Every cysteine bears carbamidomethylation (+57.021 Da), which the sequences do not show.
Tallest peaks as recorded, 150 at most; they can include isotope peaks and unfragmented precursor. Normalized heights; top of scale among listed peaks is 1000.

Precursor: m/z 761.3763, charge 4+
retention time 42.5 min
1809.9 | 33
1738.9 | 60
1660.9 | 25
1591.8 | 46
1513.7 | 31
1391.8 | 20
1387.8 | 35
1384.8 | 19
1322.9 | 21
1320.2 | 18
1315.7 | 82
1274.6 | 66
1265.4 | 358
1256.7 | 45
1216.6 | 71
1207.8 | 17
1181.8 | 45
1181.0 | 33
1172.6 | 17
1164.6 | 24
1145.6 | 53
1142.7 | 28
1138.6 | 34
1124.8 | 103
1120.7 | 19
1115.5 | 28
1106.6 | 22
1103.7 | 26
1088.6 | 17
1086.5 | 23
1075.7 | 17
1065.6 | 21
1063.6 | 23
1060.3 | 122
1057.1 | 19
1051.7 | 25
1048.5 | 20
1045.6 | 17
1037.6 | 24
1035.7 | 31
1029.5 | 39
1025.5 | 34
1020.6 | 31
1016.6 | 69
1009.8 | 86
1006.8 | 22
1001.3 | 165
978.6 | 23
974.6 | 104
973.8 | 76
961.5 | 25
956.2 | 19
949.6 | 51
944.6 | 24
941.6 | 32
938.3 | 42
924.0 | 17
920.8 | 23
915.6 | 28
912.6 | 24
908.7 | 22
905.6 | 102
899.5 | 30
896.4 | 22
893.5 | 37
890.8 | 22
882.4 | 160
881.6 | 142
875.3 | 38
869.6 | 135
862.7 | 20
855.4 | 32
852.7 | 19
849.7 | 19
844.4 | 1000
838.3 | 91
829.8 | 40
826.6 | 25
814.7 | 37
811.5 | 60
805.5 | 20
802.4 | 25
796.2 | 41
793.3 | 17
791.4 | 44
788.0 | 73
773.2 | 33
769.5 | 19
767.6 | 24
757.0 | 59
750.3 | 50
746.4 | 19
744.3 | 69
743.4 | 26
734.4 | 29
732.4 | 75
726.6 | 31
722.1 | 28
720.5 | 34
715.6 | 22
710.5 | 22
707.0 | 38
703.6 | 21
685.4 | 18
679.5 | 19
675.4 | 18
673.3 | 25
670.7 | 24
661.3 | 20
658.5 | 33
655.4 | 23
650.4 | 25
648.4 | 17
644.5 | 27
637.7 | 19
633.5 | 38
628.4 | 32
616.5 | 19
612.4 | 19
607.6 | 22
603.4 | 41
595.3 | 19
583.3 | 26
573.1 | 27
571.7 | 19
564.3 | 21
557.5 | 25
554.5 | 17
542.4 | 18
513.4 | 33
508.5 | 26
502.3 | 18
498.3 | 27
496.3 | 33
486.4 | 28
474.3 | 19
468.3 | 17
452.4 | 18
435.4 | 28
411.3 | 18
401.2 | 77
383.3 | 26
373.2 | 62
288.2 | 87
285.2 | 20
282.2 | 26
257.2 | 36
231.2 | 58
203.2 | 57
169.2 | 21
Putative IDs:
  TEGIIPALETAHAFGFLEEFHEELGER	0.99
Modifications: none
Formula: C138H204N34O44
Monoisotopic mass: 3041.4771 Da
Matched intensity: 31%
Precursor neutral mass: 3041.476 Da
Assignments: y22^2+ at 1265.4, y17-NH3^2+ at 1001.3, y23^3+ at 881.6, y7 at 869.6, y18^2+ at 1060.3, y19^2+ at 1124.8, y15^2+ at 905.6, b3 at 288.2, y17^2+ at 1009.8, b4 at 401.2, y6 at 732.4, y8 at 1016.6, y10 at 1274.6, y14 at 1738.9, b2 at 231.2, a2 at 203.2, y9 at 1145.6, b18^2+ at 949.6, y13 at 1591.8, y5 at 603.4, y11 at 1387.8, b10 at 1025.5, y15 at 1809.9, b14^2+ at 726.6, b4-H2O at 383.3

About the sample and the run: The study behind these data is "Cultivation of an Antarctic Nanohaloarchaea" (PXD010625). Recorded for this sample: run type: fraction series; organism: Candidatus Nanohaloarchaeum antarcticus with Halorubrum lacusprofundi (enrichment co-culture); material: cells (whole cell protein extract); extract: SDS-PAGE gel slice, in-gel trypsin digest; fraction: gel slice 52-95 kDa. Digest: trypsin. The experiment used Orbitrap Fusion Lumos as its mass spectrometer. Fragment masses are of low resolution, good to about 0.5 m/z.